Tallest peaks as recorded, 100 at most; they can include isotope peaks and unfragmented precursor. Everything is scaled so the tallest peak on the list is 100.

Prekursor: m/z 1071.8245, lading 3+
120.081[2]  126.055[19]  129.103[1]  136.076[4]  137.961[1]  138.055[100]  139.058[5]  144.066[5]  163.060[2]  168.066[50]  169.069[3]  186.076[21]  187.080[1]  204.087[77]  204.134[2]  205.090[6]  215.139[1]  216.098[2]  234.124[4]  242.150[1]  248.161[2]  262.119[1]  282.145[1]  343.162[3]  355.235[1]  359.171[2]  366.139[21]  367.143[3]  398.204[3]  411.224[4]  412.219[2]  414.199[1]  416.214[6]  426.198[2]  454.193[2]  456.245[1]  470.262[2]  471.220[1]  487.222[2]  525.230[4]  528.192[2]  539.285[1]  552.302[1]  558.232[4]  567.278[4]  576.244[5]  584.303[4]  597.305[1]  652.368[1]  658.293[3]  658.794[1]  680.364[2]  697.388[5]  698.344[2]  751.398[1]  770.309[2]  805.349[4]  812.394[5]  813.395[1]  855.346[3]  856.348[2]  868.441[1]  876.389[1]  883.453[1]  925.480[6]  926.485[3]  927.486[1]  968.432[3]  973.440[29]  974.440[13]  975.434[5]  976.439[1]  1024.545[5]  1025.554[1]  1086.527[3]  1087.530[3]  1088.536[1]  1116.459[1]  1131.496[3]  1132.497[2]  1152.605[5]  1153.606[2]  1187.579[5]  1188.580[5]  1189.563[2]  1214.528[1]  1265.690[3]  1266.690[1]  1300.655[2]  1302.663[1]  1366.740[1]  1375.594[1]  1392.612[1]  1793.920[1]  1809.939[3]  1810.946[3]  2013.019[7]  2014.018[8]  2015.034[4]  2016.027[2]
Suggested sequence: LNDTTLQVLNTWYTK carrying about 1404 Da of N-glycan of unsettled composition [probable]
Fragment ions: 248.161 -> y2 | 411.224 -> y3 | 597.305 -> y4 | 698.344 -> y5 | 812.394 -> y6 | 925.480 -> y7 | 1024.545 -> y8 | 1152.605 -> y9 | 1265.690 -> y10 | 343.162 -> b3 | 129.103 -> y1-H2O | 426.198 -> b4-H2O | 138.055 -> HexNAc fragment | 144.066 -> HexNAc fragment | 168.066 -> HexNAc-2H2O | 186.076 -> HexNAc-H2O | 204.087 -> HexNAc | 366.139 -> HexHexNAc | 528.192 -> Hex2HexNAc | 1809.939 -> Y0 | 2013.019 -> Y1 | 215.139 -> int. TL | 216.098 -> int. NT | 242.150 -> int. LQ | 136.076 -> Imm-Y | 139.058 -> HexNAc fragment iso1 | 169.069 -> HexNAc-2H2O iso1 | 187.080 -> HexNAc-H2O iso1 | 205.090 -> HexNAc iso1 | 367.143 -> HexHexNAc iso1 | 813.395 -> y6 iso1 | 926.485 -> y7 iso1 | 927.486 -> y7 iso2 | 1025.554 -> y8 iso1 | 1153.606 -> y9 iso1 | 1266.690 -> y10 iso1 | 1810.946 -> Y0 iso1 | 2014.018 -> Y1 iso1 | 2015.034 -> Y1 iso2 | 2016.027 -> Y1 iso3

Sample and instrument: The sample originates from Homo sapiens. Sample details: material: sputum. Protease for the digest: trypsin. Instrument: Q Exactive HF.